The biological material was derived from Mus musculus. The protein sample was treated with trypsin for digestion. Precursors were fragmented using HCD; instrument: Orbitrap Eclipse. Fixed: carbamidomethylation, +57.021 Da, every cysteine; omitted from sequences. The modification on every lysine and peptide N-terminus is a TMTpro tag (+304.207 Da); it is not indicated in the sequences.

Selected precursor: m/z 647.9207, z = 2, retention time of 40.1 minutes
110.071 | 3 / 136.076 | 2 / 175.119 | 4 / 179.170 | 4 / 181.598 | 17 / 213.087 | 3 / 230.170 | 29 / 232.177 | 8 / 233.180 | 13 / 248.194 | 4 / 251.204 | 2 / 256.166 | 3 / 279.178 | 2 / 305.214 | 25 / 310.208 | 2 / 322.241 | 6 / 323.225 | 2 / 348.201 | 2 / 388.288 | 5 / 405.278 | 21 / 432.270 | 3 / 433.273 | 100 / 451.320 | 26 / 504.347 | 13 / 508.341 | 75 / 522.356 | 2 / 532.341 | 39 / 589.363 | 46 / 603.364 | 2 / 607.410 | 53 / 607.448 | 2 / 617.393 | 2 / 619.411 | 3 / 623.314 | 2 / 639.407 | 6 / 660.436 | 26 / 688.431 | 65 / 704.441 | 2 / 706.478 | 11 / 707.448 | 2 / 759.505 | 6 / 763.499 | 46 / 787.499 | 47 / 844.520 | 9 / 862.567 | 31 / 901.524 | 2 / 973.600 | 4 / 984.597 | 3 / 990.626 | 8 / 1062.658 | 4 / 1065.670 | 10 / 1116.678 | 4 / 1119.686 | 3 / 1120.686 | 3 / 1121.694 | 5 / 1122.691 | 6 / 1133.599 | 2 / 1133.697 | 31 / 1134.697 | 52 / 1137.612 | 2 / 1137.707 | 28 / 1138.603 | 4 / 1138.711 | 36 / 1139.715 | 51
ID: QVGVVGK
Confidence: almost certain, 99%
Chemical formula: C46[13C]14H105N11[15N]4O15; Matched intensity: 63%; Cleavages seen: 6 of 6; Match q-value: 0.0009; Source protein: Cytoplasmic aconitate hydratase (Aco1, P28271); Residues: 270-276; Species: Mus musculus; Measured neutral mass: 1293.827 Da; Order not shown by the fragments: none
Fragment ions:
| m/z | ion |
|---|---|
| 451.320 | y1 |
| 508.341 | y2 |
| 607.410 | y3 |
| 706.478 | y4 |
| 763.499 | y5 |
| 862.567 | y6 |
| 433.273 | b1 |
| 532.341 | b2 |
| 589.363 | b3 |
| 688.431 | b4 |
| 787.499 | b5 |
| 844.520 | b6 |
| 405.278 | a1 |
| 504.347 | a2 |
| 660.436 | a4 |
| 759.505 | a5 |
| 639.407 | p-NH3++ |
| 256.166 | internal-VGV |
| 305.214 | cleaved tag |